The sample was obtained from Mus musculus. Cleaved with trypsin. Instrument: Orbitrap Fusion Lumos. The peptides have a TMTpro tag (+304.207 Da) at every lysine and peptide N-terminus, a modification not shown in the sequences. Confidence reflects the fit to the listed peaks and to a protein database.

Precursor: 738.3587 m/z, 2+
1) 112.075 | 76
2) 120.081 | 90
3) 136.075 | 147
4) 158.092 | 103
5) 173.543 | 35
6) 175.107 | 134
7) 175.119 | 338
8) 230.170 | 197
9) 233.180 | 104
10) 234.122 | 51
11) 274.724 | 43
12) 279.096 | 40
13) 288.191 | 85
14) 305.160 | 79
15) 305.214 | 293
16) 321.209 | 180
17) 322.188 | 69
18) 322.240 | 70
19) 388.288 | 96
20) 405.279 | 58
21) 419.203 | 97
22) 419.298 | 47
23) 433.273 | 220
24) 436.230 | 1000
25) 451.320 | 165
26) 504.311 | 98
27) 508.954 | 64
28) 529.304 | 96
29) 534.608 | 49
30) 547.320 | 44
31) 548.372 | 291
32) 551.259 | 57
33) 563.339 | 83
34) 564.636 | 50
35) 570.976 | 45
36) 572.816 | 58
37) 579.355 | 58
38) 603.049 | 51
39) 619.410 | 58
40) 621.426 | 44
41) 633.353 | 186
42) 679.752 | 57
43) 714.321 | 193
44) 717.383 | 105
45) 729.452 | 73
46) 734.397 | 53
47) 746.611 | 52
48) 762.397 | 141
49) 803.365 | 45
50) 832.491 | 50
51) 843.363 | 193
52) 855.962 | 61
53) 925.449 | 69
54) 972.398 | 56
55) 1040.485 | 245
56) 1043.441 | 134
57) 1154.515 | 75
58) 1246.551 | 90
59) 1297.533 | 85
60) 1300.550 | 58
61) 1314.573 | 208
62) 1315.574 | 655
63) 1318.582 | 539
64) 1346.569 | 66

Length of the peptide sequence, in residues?
9 amino acid residues.

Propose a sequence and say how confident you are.
- QAEEYDNFR [0.99]

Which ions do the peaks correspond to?
y(3) (436.230), y(1) (175.119), tag ion (305.214), b(6) (1040.485), b(1) (433.273), y(5) (714.321), y(6) (843.363), b(3) (633.353), immonium Y (136.075), b(4) (762.397), y(8) (1043.441), y(1)-NH3 (158.092), b(2) (504.311), y(3)-NH3 (419.203), immonium F (120.081), y(2)-NH3 (305.160), b(5) (925.449), y(2) (322.188), a(1) (405.279), y(4) (551.259), y(7) (972.398), a(4) (734.397), internal-YD (279.096)

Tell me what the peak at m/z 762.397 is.
For m/z 762.397, the assignment is b(4): the first 4 residues (QAEE), charge 1+.

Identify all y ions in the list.
y1, y2, y3, y4, y5, y6, y7 and y8.

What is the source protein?
Alpha-2,8-sialyltransferase 8F (St8sia6, Q8K4T1), residues 118 to 126.